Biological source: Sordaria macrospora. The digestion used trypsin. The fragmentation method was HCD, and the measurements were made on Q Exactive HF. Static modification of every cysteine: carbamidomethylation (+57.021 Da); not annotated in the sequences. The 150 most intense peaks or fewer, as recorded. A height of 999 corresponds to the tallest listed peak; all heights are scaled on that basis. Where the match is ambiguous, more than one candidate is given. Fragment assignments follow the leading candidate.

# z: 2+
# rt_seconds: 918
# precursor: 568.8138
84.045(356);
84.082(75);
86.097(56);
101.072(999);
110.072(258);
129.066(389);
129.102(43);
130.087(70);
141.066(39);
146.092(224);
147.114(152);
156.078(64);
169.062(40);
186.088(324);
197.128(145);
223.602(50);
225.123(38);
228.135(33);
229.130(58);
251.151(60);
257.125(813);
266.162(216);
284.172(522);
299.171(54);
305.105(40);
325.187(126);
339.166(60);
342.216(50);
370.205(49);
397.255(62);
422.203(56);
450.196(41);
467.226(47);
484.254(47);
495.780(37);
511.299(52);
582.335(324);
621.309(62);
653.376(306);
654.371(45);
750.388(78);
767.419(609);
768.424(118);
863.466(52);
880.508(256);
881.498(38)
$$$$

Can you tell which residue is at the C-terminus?
Lysine, K.

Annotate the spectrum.
ion	m/z
immonium Q-NH3	84.045
immonium K-NH3	84.082
immonium L/I	86.097
a2	101.072
immonium H	110.072
b2	129.066
y1-H2O	129.102
y1-NH3	130.087
y1	147.114
internal GQ	186.088
internal LN	228.135
a3	229.130
internal LH	251.151
b3	257.125
y2-H2O	266.162
y2	284.172
internal GQL	299.171
a4	342.216
b4	370.205
y3	397.255
b5-NH3	467.226
b5	484.254
y4	511.299
y5	582.335
y6	653.376
y7-NH3	750.388
y7	767.419
y7+i	768.424
y8-NH3	863.466
y8	880.508

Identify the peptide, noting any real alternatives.
AGQLNAANLHK, firm

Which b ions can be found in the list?
b2, b3, b4 and b5.

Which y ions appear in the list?
y1, y2, y3, y4, y5, y6, y7 and y8.